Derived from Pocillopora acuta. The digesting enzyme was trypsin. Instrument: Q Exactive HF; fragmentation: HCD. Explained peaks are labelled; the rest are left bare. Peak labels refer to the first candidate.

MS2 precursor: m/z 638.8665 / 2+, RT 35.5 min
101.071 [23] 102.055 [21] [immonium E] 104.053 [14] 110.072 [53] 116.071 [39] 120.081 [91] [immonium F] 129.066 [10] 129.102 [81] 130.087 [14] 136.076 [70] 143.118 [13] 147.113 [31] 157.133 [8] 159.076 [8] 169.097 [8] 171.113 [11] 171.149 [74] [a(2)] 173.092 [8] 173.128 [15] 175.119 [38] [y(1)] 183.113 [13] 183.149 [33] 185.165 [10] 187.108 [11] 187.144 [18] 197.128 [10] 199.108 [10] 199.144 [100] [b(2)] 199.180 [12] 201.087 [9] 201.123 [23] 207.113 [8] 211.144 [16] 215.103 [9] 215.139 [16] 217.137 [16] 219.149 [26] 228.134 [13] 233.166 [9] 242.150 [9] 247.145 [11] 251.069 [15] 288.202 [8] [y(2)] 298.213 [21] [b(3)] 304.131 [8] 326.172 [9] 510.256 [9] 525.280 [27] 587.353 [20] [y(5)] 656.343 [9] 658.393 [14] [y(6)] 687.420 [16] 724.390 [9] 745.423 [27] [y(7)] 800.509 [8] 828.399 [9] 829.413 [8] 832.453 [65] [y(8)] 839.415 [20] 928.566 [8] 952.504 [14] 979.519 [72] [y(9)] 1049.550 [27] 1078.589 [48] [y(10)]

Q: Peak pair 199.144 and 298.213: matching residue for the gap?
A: Delta = 99.069; match: valine (V) (residue mass 99.068).

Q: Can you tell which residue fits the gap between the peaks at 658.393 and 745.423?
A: The two peaks differ by 87.030; this matches serine (S), residue mass 87.032.

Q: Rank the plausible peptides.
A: VVVFSSAGELIR
Assignment confidence: 0.99
Could also be: none

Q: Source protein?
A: SMP-30/Gluconolactonase/LRE-like region domain-containing protein (pdam_00014637, A0A3M6UZB8, Pocillopora damicornis), residues 97 to 108; number of other genes with the same peptide: 1.

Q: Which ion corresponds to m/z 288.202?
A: The identity of the m/z 288.202 peak is y(2): the last 2 residues (IR), charge 1+.